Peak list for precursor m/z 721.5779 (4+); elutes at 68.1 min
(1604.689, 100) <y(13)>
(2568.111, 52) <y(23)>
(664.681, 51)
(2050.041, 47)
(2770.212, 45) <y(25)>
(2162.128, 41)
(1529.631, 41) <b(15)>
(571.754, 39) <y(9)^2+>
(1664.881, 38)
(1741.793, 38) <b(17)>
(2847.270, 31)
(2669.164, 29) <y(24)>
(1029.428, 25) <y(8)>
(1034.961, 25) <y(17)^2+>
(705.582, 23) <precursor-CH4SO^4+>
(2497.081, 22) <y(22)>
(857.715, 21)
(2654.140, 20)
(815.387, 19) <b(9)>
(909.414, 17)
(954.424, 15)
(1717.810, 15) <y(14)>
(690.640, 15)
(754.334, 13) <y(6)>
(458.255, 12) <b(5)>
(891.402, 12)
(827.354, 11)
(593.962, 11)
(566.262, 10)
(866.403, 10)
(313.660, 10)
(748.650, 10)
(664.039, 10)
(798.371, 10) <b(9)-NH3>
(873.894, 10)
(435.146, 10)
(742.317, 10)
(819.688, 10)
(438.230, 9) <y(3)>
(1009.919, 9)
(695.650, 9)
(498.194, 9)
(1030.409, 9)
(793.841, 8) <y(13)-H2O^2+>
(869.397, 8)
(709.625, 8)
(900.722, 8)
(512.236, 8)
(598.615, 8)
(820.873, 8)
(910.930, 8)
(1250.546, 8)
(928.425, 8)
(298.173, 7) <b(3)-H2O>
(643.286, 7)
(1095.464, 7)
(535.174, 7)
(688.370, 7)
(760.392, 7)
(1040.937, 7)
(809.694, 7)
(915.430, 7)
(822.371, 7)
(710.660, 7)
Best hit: LTTAANAGDYSTLPDIVLM[Oxidation]QDNSYQK with a potassium ion in place of a proton (+37.956 Da); the site is not settled 90%

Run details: Digestion: trypsin.